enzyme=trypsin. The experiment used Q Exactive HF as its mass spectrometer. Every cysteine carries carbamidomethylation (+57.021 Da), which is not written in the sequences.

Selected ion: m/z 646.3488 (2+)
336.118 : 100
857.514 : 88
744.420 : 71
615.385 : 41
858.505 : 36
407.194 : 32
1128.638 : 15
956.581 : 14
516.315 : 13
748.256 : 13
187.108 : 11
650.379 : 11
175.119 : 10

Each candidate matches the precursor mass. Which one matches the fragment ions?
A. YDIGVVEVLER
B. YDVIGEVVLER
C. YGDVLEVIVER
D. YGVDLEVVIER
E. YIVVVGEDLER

Answer: C
The b and y ion matches total 4 for A, 5 for B, 8 for C, 6 for D and 2 for E.

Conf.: 99%
Peak identities: 175.119 y1 | 336.118 b3 | 516.315 y4 | 615.385 y5 | 744.420 y6 | 857.514 y7 | 956.581 y8 | 1128.638 y10